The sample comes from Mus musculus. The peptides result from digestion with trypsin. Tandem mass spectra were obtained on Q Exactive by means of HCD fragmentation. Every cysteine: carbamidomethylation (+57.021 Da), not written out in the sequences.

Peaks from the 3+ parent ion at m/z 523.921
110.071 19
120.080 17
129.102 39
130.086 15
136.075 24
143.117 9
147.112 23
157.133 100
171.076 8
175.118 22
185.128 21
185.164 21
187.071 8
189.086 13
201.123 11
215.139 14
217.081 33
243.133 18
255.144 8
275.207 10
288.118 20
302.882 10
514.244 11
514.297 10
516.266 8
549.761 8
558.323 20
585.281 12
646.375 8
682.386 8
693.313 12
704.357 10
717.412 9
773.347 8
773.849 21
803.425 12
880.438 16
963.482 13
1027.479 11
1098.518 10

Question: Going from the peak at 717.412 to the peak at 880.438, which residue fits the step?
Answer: A residue mass of 163.030, that of methionine (M) with dioxidation, matches the observed gap of 163.026.

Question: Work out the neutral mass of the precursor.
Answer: 1568.741 Da; that is (m/z − 1.00728) times 3.

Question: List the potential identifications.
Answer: AITDAAM[Oxidation]M[Dioxidation]AEELKK - 0.90

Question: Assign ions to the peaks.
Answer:
mz,ion
157.133,a(2)
129.102,y(1)-18
147.112,y(1)
185.128,b(2)
288.118,int(TDA)
880.438,y(7)
130.086,y(1)-17
963.482,y(8)-64
585.281,y(10)(2+)
693.313,y(12)(2+)
1027.479,y(8)
514.244,y(8)(2+)
1098.518,y(9)
275.207,y(2)
717.412,y(6)
549.761,y(9)(2+)
646.375,y(5)

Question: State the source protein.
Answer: Myosin-2 (Myh2, G3UW82), residues 1765 to 1778 (not unique: other genes encoding it, 8).